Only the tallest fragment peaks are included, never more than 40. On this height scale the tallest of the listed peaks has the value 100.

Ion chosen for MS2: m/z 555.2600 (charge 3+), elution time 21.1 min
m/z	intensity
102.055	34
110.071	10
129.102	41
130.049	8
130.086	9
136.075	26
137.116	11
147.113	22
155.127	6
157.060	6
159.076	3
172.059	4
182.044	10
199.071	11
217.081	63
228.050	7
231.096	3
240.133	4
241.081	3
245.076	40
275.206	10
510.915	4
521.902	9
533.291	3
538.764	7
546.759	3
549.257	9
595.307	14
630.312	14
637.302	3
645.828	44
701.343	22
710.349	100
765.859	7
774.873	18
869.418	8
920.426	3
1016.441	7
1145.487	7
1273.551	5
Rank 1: N[+0.9840]EETLREEEEEKK [99%]
PTMs: deamidation on N1 | Chemical formula: C67H110N18O31 | Calculated mass: 1662.7584 Da | Precursor error: -0.2 ppm | Explained intensity: 74% | Species: Homo sapiens | Precursor neutral mass: 1662.758 Da | Order not fixed by the main ion series: none
Peak identities: imm E (102.055); y1-H2O+ (129.102); y1-NH3+ (130.086); y1+ (147.113); a2+ (217.081); b2-NH3+ (228.050); internal ET (231.096); b2+ (245.076); y2+ (275.206); y4+ (533.291); y8++ (538.764); precursor-H2O+++ (549.257); y9++ (595.307); y10++ (645.828); y11-H2O++ (701.343); y11++ (710.349); y12-H2O++ (765.859); y12++ (774.873); y7+ (920.426)

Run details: Source organism: Homo sapiens. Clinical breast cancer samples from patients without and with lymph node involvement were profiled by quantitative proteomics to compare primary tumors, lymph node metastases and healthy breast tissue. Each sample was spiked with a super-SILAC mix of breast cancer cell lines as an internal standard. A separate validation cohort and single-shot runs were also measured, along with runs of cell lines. Peptides were produced with trypsin as the protease. Precursor fragmentation: HCD.